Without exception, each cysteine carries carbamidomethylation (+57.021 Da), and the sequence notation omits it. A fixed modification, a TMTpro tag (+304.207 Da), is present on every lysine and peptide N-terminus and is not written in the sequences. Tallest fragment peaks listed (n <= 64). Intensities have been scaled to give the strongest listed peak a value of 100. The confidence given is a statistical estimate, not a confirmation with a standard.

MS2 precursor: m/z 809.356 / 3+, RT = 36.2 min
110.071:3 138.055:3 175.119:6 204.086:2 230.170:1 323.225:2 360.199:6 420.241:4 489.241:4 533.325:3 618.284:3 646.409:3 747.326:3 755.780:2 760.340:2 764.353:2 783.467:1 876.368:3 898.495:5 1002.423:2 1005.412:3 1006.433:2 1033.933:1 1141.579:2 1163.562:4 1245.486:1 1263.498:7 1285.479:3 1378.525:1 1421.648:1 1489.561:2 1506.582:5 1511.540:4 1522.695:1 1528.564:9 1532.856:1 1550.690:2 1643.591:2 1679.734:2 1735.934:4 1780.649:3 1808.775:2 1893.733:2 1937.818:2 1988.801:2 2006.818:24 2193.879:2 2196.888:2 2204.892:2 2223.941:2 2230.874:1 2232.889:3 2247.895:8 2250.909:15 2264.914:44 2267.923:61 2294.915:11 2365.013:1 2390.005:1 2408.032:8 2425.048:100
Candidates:
1. DLIHDQDEEEEEEEGQR and a sodium ion in place of a proton (+21.982 Da), position not fixed by the fragments 90%
Source protein: NSFL1 cofactor p47 (Nsfl1c, O35987)
Location: 77-93
Taxon: Rattus norvegicus
Ion assignments:
110.071 3 immonium H
138.055 3 unknown
175.119 6 y1
204.086 2 unknown
230.170 1 unknown
323.225 2 unknown
360.199 6 y3
420.241 4 b1
489.241 4 y4
533.325 3 b2
618.284 3 y5
646.409 3 b3
747.326 3 y6
755.780 2 y12-H2O 2+
760.340 2 unknown
764.353 2 unknown
783.467 1 b4
876.368 3 y7
898.495 5 b5
1002.423 2 unknown
1005.412 3 y8
1006.433 2 unknown
1033.933 1 b14 2+
1141.579 2 b7
1163.562 4 unknown
1245.486 1 unknown
1263.498 7 unknown
1285.479 3 y10
1378.525 1 unknown
1421.648 1 b9
1489.561 2 unknown
1506.582 5 unknown
1511.540 4 y12-NH3
1522.695 1 a10
1528.564 9 y12
1532.856 1 unknown
1550.690 2 b10
1643.591 2 y13
1679.734 2 b11
1735.934 4 unknown
1780.649 3 y14
1808.775 2 b12
1893.733 2 y15
1937.818 2 b13
1988.801 2 y16-H2O
2006.818 24 y16
2193.879 2 unknown
2196.888 2 unknown
2204.892 2 unknown
2223.941 2 unknown
2230.874 1 unknown
2232.889 3 unknown
2247.895 8 unknown
2250.909 15 unknown
2264.914 44 unknown
2267.923 61 unknown
2294.915 11 unknown
2365.013 1 unknown
2390.005 1 unknown
2408.032 8 unknown
2425.048 100 unknown

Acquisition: The sample was sourced from Rattus norvegicus. Young adult (8 weeks) and aged (70 weeks) rats received ethanol or water by gavage every other day ten times, then were tested for spatial memory and behavioral flexibility. Hippocampal proteomes and phosphoproteomes were compared between ethanol- and water-treated rats within each age group using TMTpro multiplexing, with one plex per age group fractionated into many runs. Recorded for this sample: material: hippocampus; time: aged (70 weeks old at start); tmt mix: ethanol gavage and water gavage rats; fraction: 21. Proteolysis was carried out with trypsin. Data acquired on Q Exactive HF.